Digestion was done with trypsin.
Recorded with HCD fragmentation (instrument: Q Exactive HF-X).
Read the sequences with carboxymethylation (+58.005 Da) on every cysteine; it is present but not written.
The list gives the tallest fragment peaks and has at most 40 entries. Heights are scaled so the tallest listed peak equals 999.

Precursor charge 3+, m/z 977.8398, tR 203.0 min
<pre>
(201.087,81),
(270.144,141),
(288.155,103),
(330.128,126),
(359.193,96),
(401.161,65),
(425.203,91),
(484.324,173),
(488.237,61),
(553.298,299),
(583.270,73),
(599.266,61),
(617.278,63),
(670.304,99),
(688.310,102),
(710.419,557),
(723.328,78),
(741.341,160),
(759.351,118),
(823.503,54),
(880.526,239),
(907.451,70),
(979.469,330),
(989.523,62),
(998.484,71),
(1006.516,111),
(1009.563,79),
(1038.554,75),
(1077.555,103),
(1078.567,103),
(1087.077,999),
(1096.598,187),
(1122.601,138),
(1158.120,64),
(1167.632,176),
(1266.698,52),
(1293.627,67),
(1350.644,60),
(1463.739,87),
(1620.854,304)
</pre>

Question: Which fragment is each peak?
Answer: 484.324 (y(4)) | 710.419 (y(6)) | 823.503 (y(7)) | 880.526 (y(8)) | 1009.563 (y(9)) | 1096.598 (y(10)) | 1167.632 (y(11)) | 1266.698 (y(12)) | 1620.854 (y(15)) | 1038.554 (y(19)++) | 1087.077 (y(20)++) | 1122.601 (y(21)++) | 1158.120 (y(22)++) | 288.155 (b(3)) | 359.193 (b(4)) | 488.237 (b(5)) | 617.278 (b(6)) | 688.310 (b(7)) | 759.351 (b(8)) | 1078.567 (y(20)-NH3++) | 270.144 (b(3)-H2O) | 599.266 (b(6)-H2O) | 670.304 (b(7)-H2O) | 741.341 (b(8)-H2O) | 1293.627 (b(13)-H2O) | 201.087 (internal AE) | 330.128 (internal AEE) | 425.203 (internal PPTE) | 553.298 (internal PPTEK)

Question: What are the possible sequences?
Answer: SSLAEEAAPPTEKPEQVASEGLPEPVLR
Match confidence: 99%
Also possible: none close

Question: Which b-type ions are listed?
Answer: b3, b4, b5, b6, b7 and b8.

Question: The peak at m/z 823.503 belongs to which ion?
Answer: m/z 823.503 is assigned as y(7), that is, the last 7 residues (LPEPVLR), charge 1+.

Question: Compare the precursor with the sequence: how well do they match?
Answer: m/z calculated: 977.8364. Resulting error: +3.5 ppm.

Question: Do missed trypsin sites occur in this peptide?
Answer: It has none.